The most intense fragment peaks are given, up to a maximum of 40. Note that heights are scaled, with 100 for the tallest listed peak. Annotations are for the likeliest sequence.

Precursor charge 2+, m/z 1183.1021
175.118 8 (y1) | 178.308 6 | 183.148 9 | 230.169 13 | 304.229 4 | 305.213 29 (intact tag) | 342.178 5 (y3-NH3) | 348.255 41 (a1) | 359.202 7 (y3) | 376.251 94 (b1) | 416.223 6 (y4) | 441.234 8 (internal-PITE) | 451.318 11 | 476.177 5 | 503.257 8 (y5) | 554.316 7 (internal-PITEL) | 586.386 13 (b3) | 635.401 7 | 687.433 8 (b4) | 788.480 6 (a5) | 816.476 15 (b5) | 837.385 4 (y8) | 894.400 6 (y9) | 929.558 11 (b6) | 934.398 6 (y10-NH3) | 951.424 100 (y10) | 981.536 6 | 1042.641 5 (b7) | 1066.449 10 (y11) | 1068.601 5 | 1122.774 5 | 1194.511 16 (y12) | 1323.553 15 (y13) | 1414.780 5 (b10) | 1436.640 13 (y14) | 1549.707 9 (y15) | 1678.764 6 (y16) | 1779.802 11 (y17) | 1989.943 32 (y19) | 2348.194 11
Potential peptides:
  (tmtpro)-APITELLEQN(deam)GGYGNSGPSR (0.99)
Modifications: a TMTpro tag on the N-terminus and deamidation on N10; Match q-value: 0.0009; Species: Mus musculus; Order not fixed by the main ion series: P2-I3, Y13-N15, P18-S19

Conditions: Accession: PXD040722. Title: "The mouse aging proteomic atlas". This one is from Mus musculus. Cleaved with trypsin. Instrument | Orbitrap Fusion Lumos.